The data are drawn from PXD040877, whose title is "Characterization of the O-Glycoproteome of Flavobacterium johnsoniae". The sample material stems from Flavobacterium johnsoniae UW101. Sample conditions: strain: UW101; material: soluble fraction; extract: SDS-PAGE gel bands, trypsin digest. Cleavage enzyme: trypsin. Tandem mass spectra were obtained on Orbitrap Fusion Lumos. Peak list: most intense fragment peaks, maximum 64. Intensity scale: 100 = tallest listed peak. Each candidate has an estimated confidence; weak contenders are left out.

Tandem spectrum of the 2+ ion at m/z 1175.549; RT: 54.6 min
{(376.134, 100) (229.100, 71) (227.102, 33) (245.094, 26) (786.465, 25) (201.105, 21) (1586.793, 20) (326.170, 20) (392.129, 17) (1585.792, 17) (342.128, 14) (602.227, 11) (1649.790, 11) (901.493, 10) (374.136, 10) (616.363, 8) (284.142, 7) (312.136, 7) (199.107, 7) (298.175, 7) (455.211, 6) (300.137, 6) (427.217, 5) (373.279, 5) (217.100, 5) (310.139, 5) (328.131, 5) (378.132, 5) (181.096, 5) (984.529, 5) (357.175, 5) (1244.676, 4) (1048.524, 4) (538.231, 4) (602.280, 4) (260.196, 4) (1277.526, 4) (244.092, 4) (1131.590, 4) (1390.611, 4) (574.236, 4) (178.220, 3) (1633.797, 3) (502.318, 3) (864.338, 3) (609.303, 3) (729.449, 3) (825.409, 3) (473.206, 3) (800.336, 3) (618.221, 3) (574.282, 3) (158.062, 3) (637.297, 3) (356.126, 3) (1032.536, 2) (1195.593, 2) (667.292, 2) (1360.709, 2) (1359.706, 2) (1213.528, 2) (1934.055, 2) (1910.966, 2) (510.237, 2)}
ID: [+42.0106]-MAMPEVPEDIFM[+15.9949]DGLNELLK
Confidence: probable, 90%
Calculated mass: 2349.0942 Da | Matched intensity: 56% | Protein: Branched-chain-amino-acid aminotransferase (Fjoh_4770, A5FAK5) | Protein positions: 106-125 | Species: Flavobacterium johnsoniae | Neutral mass: 2349.083 Da | Order not shown by the fragments: M1-A2, P4-E5, P7-I10, L19-K20
Matched peaks: 260.196 [y2], 373.279 [y3], 502.318 [y4], 616.363 [y5], 729.449 [y6], 786.465 [y7], 901.493 [y8], 1048.524 [y9], 1195.593 [y10], 1649.790 [y14], 825.409 [y14++], 245.094 [b2], 376.134 [b3], 602.227 [b5], 984.529 [y9-CH4SO], 1244.676 [y11-CH4SO], 1359.706 [y12-CH4SO], 1585.792 [y14-CH4SO], 1910.966 [y17-CH4SO], 217.100 [a2], 574.236 [a5], 300.137 [int AMP], 326.170 [int PEV], 342.128 [int PED], 357.175 [int LNE], 455.211 [int EVPE], 602.280 [int PEDIF], 667.292 [int PEVPED], 1360.709 [y12-CH4SO iso1], 1586.793 [y14-CH4SO iso1]